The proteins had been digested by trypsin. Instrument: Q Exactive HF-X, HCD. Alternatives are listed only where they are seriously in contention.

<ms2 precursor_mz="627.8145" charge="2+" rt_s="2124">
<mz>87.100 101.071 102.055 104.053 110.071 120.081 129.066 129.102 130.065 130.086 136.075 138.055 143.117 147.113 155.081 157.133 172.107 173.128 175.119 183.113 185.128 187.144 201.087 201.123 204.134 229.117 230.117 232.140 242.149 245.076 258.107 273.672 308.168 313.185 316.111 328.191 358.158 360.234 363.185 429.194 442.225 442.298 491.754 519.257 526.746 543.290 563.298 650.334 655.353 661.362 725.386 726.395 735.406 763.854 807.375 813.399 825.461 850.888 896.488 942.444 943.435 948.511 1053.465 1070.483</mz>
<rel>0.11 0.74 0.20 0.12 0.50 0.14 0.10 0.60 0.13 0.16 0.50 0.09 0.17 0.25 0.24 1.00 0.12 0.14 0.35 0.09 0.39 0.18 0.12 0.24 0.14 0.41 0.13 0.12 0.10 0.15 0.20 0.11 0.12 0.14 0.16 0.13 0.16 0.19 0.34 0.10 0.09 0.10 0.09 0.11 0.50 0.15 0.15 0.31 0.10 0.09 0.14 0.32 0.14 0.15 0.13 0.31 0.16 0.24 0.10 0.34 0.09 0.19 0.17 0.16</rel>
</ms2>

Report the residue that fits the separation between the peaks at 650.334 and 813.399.
They sit 163.065 apart, and that matches tyrosine (Y) (residue mass 163.063).

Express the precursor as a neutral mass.
In daltons, 1253.614, from (m/z − 1.00728) × 2.

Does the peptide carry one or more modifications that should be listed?
No modifications to list.

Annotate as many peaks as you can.
147.113  y1 +K
363.185  y3 +SE
563.298  y5 +SI
650.334  y6 +S
813.399  y7 +Y
942.444  y8 +E
1070.483  y9 +Q
185.128  b2 +AL
313.185  b3 +Q
442.225  b4 +E
129.102  y1-H2O
130.086  y1-NH3
1053.465  y9-NH3
526.746  y9-H2O++
157.133  a2
101.071  imm(Q)
102.055  imm(E)
136.075  imm(Y)

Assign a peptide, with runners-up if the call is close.
ALQEYSSISEK - 0.99

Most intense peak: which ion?
m/z 157.133 is identified as a2, representing the first 2 residues (AL), charge 1+, minus CO.